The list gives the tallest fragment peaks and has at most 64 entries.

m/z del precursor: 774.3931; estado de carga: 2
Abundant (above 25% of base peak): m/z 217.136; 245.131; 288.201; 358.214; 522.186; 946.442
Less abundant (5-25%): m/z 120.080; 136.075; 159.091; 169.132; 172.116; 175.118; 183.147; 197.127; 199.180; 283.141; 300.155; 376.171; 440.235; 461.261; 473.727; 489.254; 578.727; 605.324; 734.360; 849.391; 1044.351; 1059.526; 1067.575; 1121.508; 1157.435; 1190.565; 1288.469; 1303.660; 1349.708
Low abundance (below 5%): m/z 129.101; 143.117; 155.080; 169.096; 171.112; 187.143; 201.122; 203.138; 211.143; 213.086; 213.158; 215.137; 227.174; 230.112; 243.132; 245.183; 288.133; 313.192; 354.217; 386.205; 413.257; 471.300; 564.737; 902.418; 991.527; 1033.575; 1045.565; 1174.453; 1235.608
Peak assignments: 175.12: y1 | 288.20: y2 | 605.32: y5 | 734.36: y6 | 849.39: y7 | 946.44: y8 | 473.73: y8++ | 1059.53: y9 | 1190.57: y10 | 1303.66: y11 | 245.13: b2 | 358.21: b3 | 489.25: b4 | 386.21: y3-NH3 | 217.14: a2 | 461.26: a4 | 183.15: int(LP-CO) | 199.18: int(II-CO) | 211.14: int(LP) | 213.09: int(PD) | 227.17: int(II) | 471.30: int(IIML)
Putative peptide: MIIMLPDETTDLR (0.99)
Molecular formula: C66H114N16O22S2; Calculated monoisotopic mass: 1546.7735 Da; Precursor error: -1.2 ppm; Intensity explained: 65%; Protein match: Serpin B6 (SERPINB6, P35237); Protein positions: 230-242; Taxon: Homo sapiens; Observed mass: 1546.772 Da; Specificity: one end was not made by the enzyme

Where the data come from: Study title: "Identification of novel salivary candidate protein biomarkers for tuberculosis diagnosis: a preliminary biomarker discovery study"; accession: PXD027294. Taxon: Homo sapiens. Saliva from people presenting with symptoms suggestive of tuberculosis was profiled by label-free shotgun proteomics to find candidate diagnostic protein biomarkers. Eleven confirmed TB cases were age-matched with eleven patients with other respiratory diseases, and pooled TB and non-TB samples were also run. The sample: material: saliva. Protein cleavage by trypsin. Measured on Q Exactive (HCD).